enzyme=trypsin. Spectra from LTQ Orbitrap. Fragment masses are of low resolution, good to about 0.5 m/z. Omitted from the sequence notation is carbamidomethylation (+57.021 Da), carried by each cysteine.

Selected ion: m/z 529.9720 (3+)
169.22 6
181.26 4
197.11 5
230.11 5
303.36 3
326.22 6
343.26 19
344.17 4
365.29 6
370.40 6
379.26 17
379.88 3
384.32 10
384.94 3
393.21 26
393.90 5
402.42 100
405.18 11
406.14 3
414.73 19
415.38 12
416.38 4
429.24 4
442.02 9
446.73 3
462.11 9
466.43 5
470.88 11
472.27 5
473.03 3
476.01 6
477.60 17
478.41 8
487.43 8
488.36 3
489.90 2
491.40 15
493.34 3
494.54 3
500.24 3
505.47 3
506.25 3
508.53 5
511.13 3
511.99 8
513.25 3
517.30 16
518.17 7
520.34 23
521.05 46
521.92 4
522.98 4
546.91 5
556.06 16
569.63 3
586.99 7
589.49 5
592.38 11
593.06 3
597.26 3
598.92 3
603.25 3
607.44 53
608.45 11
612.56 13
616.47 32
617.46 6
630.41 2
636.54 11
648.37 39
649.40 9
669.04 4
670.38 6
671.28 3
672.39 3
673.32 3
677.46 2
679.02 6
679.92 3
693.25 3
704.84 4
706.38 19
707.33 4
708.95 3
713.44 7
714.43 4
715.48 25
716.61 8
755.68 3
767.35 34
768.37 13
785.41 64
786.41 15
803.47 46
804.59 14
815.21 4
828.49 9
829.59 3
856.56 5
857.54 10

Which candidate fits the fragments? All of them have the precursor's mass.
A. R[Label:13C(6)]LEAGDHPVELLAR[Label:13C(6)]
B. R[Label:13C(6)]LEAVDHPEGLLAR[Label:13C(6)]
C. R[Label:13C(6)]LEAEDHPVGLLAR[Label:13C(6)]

A - R[Label:13C(6)]LEAGDHPVELLAR[Label:13C(6)]. Number of matched b and y ions: 21 for A, 11 for B and 15 for C.

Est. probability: 99%
Interpreted peaks:
y7++ 402.42
b7 785.41
y5 607.44
y7 803.47
b6 648.37
b7-H2O 767.35
b7++ or y7-H2O++ 393.21
y6 706.38
b10++ 556.06
b9++ 491.40
b7 isotope 786.41
y7 isotope 804.59
b11++ 612.56
b7-H2O isotope 768.37
y5 isotope 608.45
b3 405.18
y8++ 470.88
y11++ 592.38
b7-H2O++ 384.32
b8++ 442.02
b6 isotope 649.40
y13++ 713.44
y3 365.29
y6 isotope 707.33
b3 isotope 406.14